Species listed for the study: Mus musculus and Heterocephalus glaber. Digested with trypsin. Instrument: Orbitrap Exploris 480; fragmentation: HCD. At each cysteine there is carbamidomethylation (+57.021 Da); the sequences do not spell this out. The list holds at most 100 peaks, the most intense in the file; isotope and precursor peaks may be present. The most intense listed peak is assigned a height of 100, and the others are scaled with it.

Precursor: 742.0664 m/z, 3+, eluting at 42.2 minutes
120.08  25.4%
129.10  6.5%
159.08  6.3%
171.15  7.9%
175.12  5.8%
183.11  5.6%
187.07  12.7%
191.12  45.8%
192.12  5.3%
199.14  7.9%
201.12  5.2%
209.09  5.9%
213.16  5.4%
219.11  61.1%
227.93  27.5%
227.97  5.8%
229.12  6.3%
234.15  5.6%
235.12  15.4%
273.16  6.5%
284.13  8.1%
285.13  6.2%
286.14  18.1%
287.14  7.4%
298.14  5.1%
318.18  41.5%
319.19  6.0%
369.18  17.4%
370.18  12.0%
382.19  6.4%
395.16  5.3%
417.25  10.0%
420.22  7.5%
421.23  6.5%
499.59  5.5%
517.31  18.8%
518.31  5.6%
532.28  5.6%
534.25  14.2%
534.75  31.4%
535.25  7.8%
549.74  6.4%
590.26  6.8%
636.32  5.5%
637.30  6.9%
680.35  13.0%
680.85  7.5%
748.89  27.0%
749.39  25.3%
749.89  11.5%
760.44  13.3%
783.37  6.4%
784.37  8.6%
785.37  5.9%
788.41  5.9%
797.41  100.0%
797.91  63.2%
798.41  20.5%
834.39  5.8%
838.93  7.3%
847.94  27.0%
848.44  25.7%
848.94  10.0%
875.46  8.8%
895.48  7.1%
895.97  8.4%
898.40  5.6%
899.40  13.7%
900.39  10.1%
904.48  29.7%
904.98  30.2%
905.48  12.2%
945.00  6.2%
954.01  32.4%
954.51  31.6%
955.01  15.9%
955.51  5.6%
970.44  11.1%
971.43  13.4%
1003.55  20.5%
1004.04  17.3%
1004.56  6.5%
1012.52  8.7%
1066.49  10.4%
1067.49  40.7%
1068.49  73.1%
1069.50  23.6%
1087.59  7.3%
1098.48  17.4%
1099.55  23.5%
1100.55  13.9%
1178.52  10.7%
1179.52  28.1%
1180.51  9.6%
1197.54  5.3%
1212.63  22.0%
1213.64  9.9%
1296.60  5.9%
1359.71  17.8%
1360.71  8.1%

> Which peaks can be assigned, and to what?
mz,ion
120.08,immonium F
171.15,int VV-CO
175.12,y1
183.11,int LS-H2O
191.12,a2
192.12,a2 M+1
199.14,int VV
201.12,int LS
213.16,int VL
219.11,b2
235.12,int PH
318.18,b3
319.19,b3 M+1
382.19,int PHF
417.25,b4
517.31,y4
518.31,y4 M+1
680.35,y11 2+
680.85,y11 2+ M+1
748.89,y12 2+
749.39,y12 2+ M+1
749.89,y12 2+ M+2
760.44,y6
797.41,y13 2+
797.91,y13 2+ M+1
798.41,y13 2+ M+2
838.93,y14-H2O 2+
847.94,y14 2+
848.44,y14 2+ M+1
848.94,y14 2+ M+2
875.46,y7
895.48,y15-H2O 2+
895.97,y15-H2O 2+ M+1
904.48,y15 2+
904.98,y15 2+ M+1
905.48,y15 2+ M+2
945.00,y16-H2O 2+
954.01,y16 2+
954.51,y16 2+ M+1
955.01,y16 2+ M+2
955.51,y16 2+ M+3
1003.55,y17 2+
1004.04,y17 2+ M+1
1012.52,y8
1099.55,y9
1100.55,y9 M+1
1212.63,y10
1213.64,y10 M+1
1359.71,y11
1360.71,y11 M+1

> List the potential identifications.
#1 AFVVLTPHFLSHDKDQLTR, 0.99

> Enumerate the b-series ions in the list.
b2, b3 and b4.

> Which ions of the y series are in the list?
y1, y4, y6, y7, y8, y9, y10, y11, y12, y13, y14, y15, y16 and y17.